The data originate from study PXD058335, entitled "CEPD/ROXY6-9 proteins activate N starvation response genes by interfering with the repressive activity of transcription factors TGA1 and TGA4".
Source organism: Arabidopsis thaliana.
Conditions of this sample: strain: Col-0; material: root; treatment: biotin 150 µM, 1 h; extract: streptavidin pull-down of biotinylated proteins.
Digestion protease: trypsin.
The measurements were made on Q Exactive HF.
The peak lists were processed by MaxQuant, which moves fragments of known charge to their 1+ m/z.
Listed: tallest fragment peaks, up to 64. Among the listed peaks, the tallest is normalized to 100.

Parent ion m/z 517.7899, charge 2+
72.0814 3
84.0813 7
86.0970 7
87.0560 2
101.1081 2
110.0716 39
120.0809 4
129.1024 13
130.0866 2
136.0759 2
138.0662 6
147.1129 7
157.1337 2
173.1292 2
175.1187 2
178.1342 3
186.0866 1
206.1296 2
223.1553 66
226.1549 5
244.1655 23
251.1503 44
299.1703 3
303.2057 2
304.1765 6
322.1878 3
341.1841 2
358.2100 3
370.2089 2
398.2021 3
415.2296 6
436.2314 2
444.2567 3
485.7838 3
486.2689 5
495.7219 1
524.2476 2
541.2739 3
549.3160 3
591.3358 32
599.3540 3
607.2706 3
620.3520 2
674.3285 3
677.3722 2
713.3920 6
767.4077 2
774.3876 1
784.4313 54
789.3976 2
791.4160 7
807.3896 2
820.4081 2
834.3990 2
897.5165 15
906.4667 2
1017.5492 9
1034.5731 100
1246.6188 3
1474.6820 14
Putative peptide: HIANLAGNPK - confident
Molecular formula: C45H75N15O13
Intensity explained: 80%
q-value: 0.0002
Residues the ladder does not order: none
Matched peaks:
ion	m/z
precursor	1034.5731
a2	223.1553
y8	784.4313
b2	251.1503
imm(H)	110.0716
y2	244.1655
y9	897.5165
y1-H2O	129.1024
imm(K-NH3)	84.0813
y1	147.1129
b8	791.4160
imm(L/I)	86.0970
y4	415.2296
y7	713.3920
b3-H2O	304.1765
y5	486.2689
y2-H2O	226.1549
int. IAN	299.1703
b3	322.1878
y4-NH3	398.2021
b5	549.3160
y3	358.2100
y6	599.3540
b6	620.3520
b4	436.2314
b7	677.3722
y8-NH3	767.4077
y3-NH3	341.1841
imm(N)	87.0560
y1-NH3	130.0866
imm(K)	101.1081
int. ANLA	370.2089
b8-NH3	774.3876
int. AN	186.0866